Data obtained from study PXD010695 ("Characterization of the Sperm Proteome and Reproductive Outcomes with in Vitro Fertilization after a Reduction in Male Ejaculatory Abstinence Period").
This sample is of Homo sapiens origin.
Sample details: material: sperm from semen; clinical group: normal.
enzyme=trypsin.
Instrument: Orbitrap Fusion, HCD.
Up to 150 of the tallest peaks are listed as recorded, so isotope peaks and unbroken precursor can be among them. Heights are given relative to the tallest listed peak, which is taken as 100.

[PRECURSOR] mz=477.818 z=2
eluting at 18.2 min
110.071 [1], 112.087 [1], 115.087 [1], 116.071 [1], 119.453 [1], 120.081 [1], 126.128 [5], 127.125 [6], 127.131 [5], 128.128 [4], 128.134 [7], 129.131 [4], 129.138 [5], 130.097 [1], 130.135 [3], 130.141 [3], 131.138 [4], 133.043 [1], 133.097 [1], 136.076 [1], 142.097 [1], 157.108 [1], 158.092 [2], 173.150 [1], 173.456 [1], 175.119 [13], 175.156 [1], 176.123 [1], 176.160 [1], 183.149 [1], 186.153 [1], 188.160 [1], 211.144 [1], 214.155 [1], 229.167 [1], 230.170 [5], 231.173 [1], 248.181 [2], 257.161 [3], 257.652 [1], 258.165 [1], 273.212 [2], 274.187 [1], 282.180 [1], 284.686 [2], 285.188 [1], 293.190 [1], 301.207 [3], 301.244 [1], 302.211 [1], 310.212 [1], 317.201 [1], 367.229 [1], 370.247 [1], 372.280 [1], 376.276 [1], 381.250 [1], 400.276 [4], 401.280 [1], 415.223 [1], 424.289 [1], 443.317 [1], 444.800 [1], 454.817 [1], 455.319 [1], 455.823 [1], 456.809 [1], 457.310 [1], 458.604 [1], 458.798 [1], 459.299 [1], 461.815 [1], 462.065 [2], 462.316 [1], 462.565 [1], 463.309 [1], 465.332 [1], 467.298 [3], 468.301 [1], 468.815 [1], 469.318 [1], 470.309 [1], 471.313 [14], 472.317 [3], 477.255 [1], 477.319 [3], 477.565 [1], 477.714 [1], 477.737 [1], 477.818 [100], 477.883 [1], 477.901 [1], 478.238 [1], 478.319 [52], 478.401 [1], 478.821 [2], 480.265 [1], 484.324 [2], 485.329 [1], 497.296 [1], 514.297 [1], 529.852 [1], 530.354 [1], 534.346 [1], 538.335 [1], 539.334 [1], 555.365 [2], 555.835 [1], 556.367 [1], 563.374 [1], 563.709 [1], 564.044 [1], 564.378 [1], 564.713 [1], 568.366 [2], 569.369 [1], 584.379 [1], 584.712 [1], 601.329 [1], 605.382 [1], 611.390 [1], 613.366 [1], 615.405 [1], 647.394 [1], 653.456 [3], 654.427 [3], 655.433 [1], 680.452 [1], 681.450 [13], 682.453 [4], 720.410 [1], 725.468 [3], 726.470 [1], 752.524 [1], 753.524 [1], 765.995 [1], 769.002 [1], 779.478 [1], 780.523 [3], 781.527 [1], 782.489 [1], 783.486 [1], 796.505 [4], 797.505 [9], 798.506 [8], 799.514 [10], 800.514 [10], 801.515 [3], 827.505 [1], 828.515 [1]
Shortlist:
1. [TMT6plex]-AVAPLVR	99%
PTMs: a TMT 6/10/11-plex tag on the N-terminus; Matched intensity: 64%; Bonds covered: 6 of 6; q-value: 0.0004; Protein: Outer dynein arm-docking complex subunit 2 (ODAD2, Q5T2S8); Location: 964-970; Order not fixed by the main ion series: none
Peak identities: 175.119 (y1); 274.187 (y2); 484.324 (y4); 555.365 (y5); 654.427 (y6); 301.207 (b1); 400.276 (b2); 471.313 (b3); 568.366 (b4); 681.450 (b5); 780.523 (b6); 157.108 (y1-H2O); 158.092 (y1-NH3); 257.161 (y2-NH3); 370.247 (y3-NH3); 467.298 (y4-NH3); 538.335 (y5-NH3); 273.212 (a1); 372.280 (a2); 443.317 (a3); 653.456 (a5); 752.524 (a6); 468.815 (parent-H2O++); 477.818 (parent++); 183.149 (internal-PL-CO); 211.144 (internal-PL); 282.180 (internal-APL); 310.212 (internal-PLV); 381.250 (internal-VAPL); 112.087 (immonium R-NH3); 230.170 (tag ion); 126.128 (reporter ion); 127.125 (reporter ion); 127.131 (reporter ion); 128.128 (reporter ion); 128.134 (reporter ion); 129.131 (reporter ion); 129.138 (reporter ion); 130.135 (reporter ion); 130.141 (reporter ion); 131.138 (reporter ion); 176.123 (y1 M+1); 231.173 (tag ion M+1); 258.165 (y2-NH3 M+1); 302.211 (b1 M+1); 401.280 (b2 M+1); 468.301 (y4-NH3 M+1); 469.318 (parent-H2O++ M+1); 472.317 (b3 M+1); 485.329 (y4 M+1); 539.334 (y5-NH3 M+1); 556.367 (y5 M+1); 569.369 (b4 M+1); 655.433 (y6 M+1); 682.453 (b5 M+1); 753.524 (a6 M+1); 781.527 (b6 M+1)